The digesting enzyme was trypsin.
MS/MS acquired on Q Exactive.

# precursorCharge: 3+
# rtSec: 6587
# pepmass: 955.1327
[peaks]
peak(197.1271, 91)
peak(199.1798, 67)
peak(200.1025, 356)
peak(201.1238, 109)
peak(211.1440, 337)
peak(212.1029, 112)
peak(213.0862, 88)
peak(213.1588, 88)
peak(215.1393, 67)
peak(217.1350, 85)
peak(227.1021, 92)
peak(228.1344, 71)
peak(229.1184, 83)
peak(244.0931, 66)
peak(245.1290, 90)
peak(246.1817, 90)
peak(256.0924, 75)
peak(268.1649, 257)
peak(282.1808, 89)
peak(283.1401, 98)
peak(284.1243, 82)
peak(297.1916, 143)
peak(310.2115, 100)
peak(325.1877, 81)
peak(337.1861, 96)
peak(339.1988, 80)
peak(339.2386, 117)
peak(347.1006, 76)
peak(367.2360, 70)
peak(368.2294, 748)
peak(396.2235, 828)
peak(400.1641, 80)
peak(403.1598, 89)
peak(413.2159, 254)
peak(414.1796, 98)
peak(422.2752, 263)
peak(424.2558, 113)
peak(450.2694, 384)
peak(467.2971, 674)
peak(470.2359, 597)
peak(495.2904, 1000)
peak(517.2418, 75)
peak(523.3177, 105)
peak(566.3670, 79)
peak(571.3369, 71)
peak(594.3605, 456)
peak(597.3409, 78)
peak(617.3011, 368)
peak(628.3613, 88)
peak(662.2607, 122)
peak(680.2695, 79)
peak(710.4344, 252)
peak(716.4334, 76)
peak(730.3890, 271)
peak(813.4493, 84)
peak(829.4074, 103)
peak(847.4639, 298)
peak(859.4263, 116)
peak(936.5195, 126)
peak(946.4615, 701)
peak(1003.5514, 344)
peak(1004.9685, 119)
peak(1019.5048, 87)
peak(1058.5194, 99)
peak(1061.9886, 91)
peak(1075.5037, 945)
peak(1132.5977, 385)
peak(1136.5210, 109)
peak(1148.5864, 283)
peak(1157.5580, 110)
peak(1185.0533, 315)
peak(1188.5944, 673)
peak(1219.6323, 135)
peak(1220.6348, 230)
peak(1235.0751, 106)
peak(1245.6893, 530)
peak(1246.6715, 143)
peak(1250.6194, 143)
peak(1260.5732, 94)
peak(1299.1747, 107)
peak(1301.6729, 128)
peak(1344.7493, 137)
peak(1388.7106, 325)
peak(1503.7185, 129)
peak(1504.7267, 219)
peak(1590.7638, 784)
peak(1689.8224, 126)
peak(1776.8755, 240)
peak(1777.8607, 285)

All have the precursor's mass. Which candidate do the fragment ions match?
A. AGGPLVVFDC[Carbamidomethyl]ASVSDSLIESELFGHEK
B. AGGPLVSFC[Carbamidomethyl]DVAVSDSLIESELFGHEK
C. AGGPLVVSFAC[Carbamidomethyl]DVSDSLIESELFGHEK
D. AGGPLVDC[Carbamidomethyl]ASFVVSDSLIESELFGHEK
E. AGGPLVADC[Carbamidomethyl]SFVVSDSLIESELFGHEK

(A)
Matching the b and y ions to the spectrum gives 20 for A, 17 for B, 18 for C, 17 for D and 17 for E.

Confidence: almost certain
Ion assignments:
b6	495.2904
y9	1075.5037
b5	396.2235
y14	1590.7638
a5	368.2294
y8	946.4615
a6	467.2971
y10	1188.5944
y4	470.2359
b7	594.3605
y5	617.3011
internal PL	211.1440
y12	1388.7106
y21++	1185.0533
y6	730.3890
internal GPL	268.1649
y3	413.2159
y16	1776.8755
y13 isotope	1504.7267
y13	1503.7185
y11	1301.6729
y15	1689.8224
y7	859.4263
internal GGP	212.1029
internal SL	201.1238
internal PLV	310.2115
b4	283.1401
y19++	1061.9886
internal LV	213.1588
internal GGPL	325.1877
a7	566.3670
internal DC[Carbamidomethyl]A	347.1006
internal GPLV	367.2360